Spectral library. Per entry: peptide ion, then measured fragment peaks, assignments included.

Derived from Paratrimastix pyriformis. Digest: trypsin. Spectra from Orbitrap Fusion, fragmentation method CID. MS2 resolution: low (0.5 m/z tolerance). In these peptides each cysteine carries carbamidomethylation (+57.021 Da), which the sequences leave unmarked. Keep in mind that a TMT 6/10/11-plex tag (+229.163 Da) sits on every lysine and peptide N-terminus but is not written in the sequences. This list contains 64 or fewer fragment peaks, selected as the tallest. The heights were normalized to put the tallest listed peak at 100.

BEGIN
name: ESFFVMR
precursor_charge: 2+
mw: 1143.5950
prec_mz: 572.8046
m/z        相対強度 %     帰属
174.10     7
175.12     19         y1
230.19     14
260.30     5
289.17     18         y2-NH3
306.05     6          y2
331.22     9          a1
359.20     18         b1
376.32     11
379.10     11
388.15     6          y3-NH3
405.24     5          y3
406.26     8
414.94     9
435.32     9
436.19     11
446.32     11         b2
459.17     6
473.26     7
479.51     13
484.24     13
493.07     9
499.34     7
519.21     14
520.24     6
529.24     8
533.44     6
543.83     15
546.48     5
551.94     19
557.61     17
558.78     4
561.33     11
563.84     43         p-H2O++
565.26     6          a3
585.91     6
593.17     19         b3
608.69     16
614.13     12
636.02     6
671.11     8
699.28     10         y5
705.07     10
705.76     10
712.18     6
715.36     4
740.33     59         b4
742.27     6
743.23     52
763.27     24
780.85     31
786.39     32         y6
811.62     7
839.45     100        b5
840.57     7          b5 M+1
848.49     6
915.44     14
970.55     42         b6
972.71     6
986.51     14
987.54     11
988.40     19
989.48     56
990.62     40
END
Estimated confidence: high, 99%

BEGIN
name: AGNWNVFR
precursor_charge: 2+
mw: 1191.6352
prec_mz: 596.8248
m/z        相対強度 %     帰属
175.26     10         y1
190.21     7
230.25     19
301.17     12         b1
305.29     18
322.24     9          y2
376.29     14
386.58     7
436.18     10
458.28     12
460.28     6
472.20     19         b3
491.37     24
492.45     7
500.81     6
505.34     11
519.16     14
524.19     7
525.64     6
527.65     6
529.09     7
531.72     9
537.43     6
542.06     8
547.61     15
558.22     8
564.85     46
566.42     7
570.14     9
571.37     7
574.84     15
575.73     14
576.56     9
577.81     10
579.05     14
580.17     22
581.60     23
584.21     9
585.20     10
586.09     12
588.06     100        p-H2O++
590.68     15
640.65     45
644.53     7
649.44     9
658.37     15         b4
694.76     13
698.35     6
721.22     11
731.67     9
735.48     10
758.89     7
772.42     46         b5
835.19     6
843.34     11
871.48     51         b6
892.53     31         y7
963.45     20
1018.65    43         b7
1034.60    26
1035.55    38
1036.61    22
1037.57    30
1038.50    21
END
Estimated confidence: high, 99%

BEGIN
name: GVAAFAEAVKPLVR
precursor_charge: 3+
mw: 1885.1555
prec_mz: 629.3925
m/z        相対強度 %     帰属
230.24     13
287.32     6          b1
358.35     6          a2
373.72     5
376.34     8
386.26     10         b2
421.33     7          y5++
457.28     12         b3
467.31     13         y4-NH3
471.05     11         y6++
473.39     5
480.96     5
484.30     32         y4
485.22     6          y4 M+1
489.39     7
506.39     78         y7++
515.14     6
527.30     5
528.40     31         b4
570.79     7          y8++
585.77     5
606.27     8          y9++
607.44     6
611.58     5
612.70     8
613.65     8
614.54     11
616.80     5
617.75     18
620.20     9
620.88     9
623.42     17         p-H2O+++
664.63     5
675.42     29         b5
680.08     9          y10++
685.25     5
686.21     5
687.99     8
689.65     5
701.99     96         b10++
703.55     6
715.51     7          y11++
738.22     6
746.38     17         b6
747.52     5          b6 M+1
750.84     28         y12++ or b11++
769.35     5
807.11     31         b12++
829.13     19
841.57     15         y5
842.44     9          y5 M+1
848.27     6
855.83     7
856.54     45         b13++
857.84     14
864.76     100
865.71     57
866.67     45
875.54     37         b7
940.64     8          y6
946.55     7          b8
1011.75    5          y7
1045.62    7          b9
1062.68    5
END
Estimated confidence: high, 99%

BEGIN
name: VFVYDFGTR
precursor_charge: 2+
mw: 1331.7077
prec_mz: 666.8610
m/z        相対強度 %     帰属
230.24     7
301.30     4          a1
316.12     1
329.31     8          b1
386.27     1
448.35     1
462.19     1
463.19     4          y4-NH3
464.20     1          y4-NH3 M+1
476.32     7          b2
480.27     100        y4
481.25     5          y4 M+1
499.27     1
547.39     2
575.41     9          b3
578.37     1
595.23     1
627.55     1
635.83     3
644.76     3
645.85     1
648.60     2
649.29     2
650.20     3
657.94     7          p-H2O++
683.22     1
684.36     2
685.90     2
738.45     4          b4
750.53     1
755.59     1
758.30     4          y6
781.31     1
806.87     1
852.32     1
853.51     100        b5
854.91     7
857.43     5          y7
1000.59    4          b6
1004.51    17         y8
1005.76    1
1057.65    2          b7
1103.64    3
1158.67    3          b8
1174.66    1
1175.69    2
1176.67    4
1177.69    7
1178.63    6
END
Estimated confidence: high, 99%